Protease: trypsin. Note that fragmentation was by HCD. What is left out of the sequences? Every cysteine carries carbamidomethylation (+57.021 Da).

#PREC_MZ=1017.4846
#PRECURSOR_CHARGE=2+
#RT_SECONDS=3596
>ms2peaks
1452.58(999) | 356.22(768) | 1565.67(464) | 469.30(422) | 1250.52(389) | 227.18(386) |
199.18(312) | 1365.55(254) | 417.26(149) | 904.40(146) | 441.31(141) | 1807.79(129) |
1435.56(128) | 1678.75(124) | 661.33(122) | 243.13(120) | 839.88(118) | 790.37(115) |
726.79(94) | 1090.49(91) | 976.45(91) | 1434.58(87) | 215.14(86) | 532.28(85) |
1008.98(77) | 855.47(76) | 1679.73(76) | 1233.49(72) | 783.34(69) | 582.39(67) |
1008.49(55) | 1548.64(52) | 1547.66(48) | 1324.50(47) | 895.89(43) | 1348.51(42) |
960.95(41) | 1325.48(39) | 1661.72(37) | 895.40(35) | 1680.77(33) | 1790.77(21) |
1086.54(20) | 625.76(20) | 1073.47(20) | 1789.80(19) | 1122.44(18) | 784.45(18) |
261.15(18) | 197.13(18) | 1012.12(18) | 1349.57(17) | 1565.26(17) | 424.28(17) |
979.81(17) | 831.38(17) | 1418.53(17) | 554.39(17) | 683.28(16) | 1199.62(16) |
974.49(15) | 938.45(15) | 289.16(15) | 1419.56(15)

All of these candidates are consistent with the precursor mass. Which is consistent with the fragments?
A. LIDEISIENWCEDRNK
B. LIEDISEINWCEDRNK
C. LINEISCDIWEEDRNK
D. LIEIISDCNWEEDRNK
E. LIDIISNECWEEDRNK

Option D. Matching the b and y ions to the spectrum gives 11 for A, 11 for B, 10 for C, 25 for D and 10 for E.

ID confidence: secure
Peak identities: 199.18 (a2) | 215.14 (internal-IE-CO) | 227.18 (b2) | 243.13 (internal-IE) | 261.15 (y2) | 356.22 (b3) | 417.26 (y3) | 441.31 (a4) | 469.30 (b4) | 532.28 (y4) | 554.39 (a5) | 582.39 (b5) | 625.76 (y9++) | 661.33 (y5) | 683.28 (y10++) | 726.79 (y11++) | 783.34 (y12++) | 784.45 (b7) | 790.37 (y6) | 831.38 (y13-NH3++) | 839.88 (y13++) | 895.40 (y14-H2O++) | 895.89 (y14-NH3++) | 904.40 (y14++) | 960.95 (y15++) | 976.45 (y7) | 1008.49 (prec-H2O++) | 1008.98 (prec-NH3++) | 1073.47 (y8-NH3) | 1090.49 (y8) | 1233.49 (y9-NH3) | 1250.52 (y9) | 1348.51 (y10-NH3) | 1365.55 (y10) | 1434.58 (y11-H2O) | 1435.56 (y11-NH3) | 1452.58 (y11) | 1547.66 (y12-H2O) | 1548.64 (y12-NH3) | 1565.67 (y12) | 1661.72 (y13-NH3) | 1678.75 (y13) | 1789.80 (y14-H2O) | 1790.77 (y14-NH3) | 1807.79 (y14)